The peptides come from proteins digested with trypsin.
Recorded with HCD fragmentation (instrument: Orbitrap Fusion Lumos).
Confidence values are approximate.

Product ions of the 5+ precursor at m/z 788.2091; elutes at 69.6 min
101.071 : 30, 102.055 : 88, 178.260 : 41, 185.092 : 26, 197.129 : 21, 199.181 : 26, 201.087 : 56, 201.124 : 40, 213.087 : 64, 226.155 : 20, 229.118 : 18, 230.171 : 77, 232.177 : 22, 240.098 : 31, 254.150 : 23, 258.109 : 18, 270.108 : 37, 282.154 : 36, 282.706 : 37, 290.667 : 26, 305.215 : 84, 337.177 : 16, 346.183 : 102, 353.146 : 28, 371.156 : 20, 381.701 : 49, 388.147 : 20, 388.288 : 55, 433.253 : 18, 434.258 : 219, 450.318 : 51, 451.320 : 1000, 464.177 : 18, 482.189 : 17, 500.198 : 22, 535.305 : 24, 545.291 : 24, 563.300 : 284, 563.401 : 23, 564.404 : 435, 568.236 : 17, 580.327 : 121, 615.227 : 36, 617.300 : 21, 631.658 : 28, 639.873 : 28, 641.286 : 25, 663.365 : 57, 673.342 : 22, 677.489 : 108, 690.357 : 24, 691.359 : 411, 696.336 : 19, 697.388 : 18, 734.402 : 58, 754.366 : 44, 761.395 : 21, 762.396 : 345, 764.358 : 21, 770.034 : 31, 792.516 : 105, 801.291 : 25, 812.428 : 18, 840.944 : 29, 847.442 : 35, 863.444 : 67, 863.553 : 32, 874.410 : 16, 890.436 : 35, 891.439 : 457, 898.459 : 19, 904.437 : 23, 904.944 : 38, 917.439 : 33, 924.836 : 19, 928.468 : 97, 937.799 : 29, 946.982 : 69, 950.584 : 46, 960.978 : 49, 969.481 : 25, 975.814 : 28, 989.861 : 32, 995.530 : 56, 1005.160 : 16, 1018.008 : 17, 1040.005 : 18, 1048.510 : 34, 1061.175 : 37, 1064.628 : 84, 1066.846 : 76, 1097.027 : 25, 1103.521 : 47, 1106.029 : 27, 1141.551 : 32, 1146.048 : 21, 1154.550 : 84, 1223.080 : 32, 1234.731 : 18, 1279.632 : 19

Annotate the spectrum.
mz,ion
101.071,imm(Q)
102.055,imm(E)
185.092,internal PD-CO
201.087,internal AE
201.124,internal DL-CO
213.087,internal PD
229.118,internal DL
240.098,internal EQ-H2O
258.109,internal EQ
270.108,internal PDG
282.706,y2^2
305.215,tag ion
371.156,internal PDGT
388.147,internal NSAD
434.258,b1
451.320,y1
500.198,internal PDGTE
535.305,a2
545.291,b2-H2O
563.300,b2
564.404,y2
663.365,a3
673.342,b3-H2O
677.489,y3
691.359,b3
734.402,a4
762.396,b4
792.516,y4
863.444,a5
863.553,y5
874.410,b5-NH3
891.439,b5
950.584,y6
1064.628,y7
1103.521,b7
1234.731,y9

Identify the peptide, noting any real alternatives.
(tmtpro)-EEQAEPDGTEEADK(tmtpro)SAYLMGLNSADLLK(tmtpro)
Conf.: very high

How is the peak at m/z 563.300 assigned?
Ion: b2. m/z: 563.300. Corresponds to the first 2 residues (EE), charge 1+.